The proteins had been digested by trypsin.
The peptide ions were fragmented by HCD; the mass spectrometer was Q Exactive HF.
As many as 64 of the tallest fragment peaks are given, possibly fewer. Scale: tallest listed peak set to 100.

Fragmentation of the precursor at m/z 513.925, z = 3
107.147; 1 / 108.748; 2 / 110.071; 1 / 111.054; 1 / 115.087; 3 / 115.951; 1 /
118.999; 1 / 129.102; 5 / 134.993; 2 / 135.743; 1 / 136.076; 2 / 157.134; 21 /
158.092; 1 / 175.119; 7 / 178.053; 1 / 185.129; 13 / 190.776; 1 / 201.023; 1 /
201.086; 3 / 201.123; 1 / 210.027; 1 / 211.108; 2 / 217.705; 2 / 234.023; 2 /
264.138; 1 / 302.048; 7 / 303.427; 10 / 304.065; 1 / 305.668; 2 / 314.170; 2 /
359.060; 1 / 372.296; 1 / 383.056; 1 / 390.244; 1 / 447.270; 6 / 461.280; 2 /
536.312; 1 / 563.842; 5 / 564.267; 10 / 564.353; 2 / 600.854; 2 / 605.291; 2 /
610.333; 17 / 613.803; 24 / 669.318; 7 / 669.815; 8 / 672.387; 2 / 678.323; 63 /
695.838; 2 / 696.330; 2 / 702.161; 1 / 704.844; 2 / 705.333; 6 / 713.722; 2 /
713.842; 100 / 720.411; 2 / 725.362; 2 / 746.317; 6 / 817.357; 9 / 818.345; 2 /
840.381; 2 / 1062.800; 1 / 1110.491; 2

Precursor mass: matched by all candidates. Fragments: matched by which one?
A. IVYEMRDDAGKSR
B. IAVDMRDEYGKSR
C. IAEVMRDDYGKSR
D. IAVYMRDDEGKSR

(C)

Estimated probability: 99%
Ion assignments:
mz,ion
136.076,imm Y
157.134,a2
158.092,y1-NH3
175.119,y1
185.129,b2
201.086,internal AE
305.668,y5 2+
314.170,b3
390.244,y3
447.270,y4
564.267,y9 2+
605.291,y10-NH3 2+
610.333,y5
613.803,y10 2+
669.318,y11-H2O 2+
669.815,y11-NH3 2+
678.323,y11 2+
704.844,y12-H2O 2+
705.333,y12-NH3 2+
713.842,y12 2+
725.362,y6
840.381,y7
1110.491,y9-NH3